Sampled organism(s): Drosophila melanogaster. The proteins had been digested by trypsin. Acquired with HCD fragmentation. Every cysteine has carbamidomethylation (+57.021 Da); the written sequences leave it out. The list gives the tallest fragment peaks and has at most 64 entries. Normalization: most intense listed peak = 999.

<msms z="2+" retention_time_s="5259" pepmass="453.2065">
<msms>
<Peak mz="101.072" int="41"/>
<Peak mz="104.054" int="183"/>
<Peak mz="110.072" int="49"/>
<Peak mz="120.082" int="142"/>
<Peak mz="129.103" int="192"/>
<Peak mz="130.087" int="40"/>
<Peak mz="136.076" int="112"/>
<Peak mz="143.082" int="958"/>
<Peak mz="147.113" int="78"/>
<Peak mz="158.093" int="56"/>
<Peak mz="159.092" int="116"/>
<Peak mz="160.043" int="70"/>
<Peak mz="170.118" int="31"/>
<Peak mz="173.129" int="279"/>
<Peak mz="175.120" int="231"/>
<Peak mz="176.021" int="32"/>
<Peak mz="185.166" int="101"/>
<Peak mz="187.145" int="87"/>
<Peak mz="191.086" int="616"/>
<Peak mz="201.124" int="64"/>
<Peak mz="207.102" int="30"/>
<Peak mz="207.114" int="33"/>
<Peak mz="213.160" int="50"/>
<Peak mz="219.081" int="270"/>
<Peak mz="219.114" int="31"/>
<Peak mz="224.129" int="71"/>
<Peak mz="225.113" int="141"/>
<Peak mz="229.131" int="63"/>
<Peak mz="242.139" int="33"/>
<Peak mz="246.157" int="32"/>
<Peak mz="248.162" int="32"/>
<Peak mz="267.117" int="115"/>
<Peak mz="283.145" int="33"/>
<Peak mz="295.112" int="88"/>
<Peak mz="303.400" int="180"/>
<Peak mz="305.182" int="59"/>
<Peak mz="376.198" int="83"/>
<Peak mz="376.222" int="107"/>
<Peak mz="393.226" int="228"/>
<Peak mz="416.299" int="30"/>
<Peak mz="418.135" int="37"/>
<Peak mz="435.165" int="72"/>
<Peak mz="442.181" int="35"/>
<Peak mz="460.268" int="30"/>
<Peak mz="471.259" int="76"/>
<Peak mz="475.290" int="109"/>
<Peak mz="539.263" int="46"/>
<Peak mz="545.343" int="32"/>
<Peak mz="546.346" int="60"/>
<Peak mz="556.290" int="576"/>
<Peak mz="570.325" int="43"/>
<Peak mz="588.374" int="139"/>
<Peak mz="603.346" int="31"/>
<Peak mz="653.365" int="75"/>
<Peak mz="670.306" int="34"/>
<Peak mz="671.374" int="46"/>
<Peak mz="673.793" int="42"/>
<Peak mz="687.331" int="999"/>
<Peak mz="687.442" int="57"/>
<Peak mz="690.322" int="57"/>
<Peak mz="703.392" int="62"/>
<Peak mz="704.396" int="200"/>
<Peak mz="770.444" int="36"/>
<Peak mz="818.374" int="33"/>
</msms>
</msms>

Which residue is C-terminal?
It is arginine (R).

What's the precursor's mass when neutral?
The calculation (m/z − 1.00728) × 2 returns 904.398 Da.

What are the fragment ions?
ion	m/z
immonium M	104.054
immonium F	120.082
immonium Y	136.076
y1-NH3	158.093
y1	175.120
a2	191.086
b2	219.081
internal FA	219.114
y2-NH3	229.131
y2	246.157
internal MY-CO	267.117
internal MY	295.112
y3-NH3	376.198
y3	393.226
internal MYF	442.181
y4-NH3	539.263
y4	556.290
y5-NH3	670.306
y5	687.331
y6	818.374

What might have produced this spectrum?
SMMYFAR (prob. 0.99)
Probable second peptide in the scan: KIGGDVTVLVAGTK, charge 3, m/z 453.28; its peaks: y1 147.113, y2 248.162, y3 305.182, y4 376.222, b5 471.259, y5 475.290, b6 570.325, y6 588.374, b7 671.374, y7 687.442, b8 770.444